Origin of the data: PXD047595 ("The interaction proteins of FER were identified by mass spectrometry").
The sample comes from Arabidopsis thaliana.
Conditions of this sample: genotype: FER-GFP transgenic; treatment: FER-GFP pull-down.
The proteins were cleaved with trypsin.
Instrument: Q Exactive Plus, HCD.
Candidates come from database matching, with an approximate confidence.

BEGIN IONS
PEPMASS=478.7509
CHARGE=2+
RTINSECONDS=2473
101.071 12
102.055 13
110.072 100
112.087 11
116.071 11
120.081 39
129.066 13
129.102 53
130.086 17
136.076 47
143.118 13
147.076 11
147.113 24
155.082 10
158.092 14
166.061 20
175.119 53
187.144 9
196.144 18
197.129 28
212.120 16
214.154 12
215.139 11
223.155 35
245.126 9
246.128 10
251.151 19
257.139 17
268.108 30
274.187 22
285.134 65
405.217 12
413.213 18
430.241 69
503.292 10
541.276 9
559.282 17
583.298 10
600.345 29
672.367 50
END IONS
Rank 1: FHIEPGTR [near certain, 99%]
Formula: C43H65N13O12 | Monoisotopic mass: 955.4876 Da | Backbone bonds with an ion: 5 of 7 | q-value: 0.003 | Order not fixed by the main ion series: P5-T7
Explained peaks:
Imm-E	102.055
Imm-H	110.072
Imm-R-NH3	112.087
Imm-F	120.081
PG internal	155.082
y1-NH3	158.092
y1	175.119
HI-CO internal	223.155
HI internal	251.151
a2	257.139
b2	285.134
y7²⁺	405.217
y4-NH3	413.213
y4	430.241
y5-H2O	541.276
y5	559.282
y6	672.367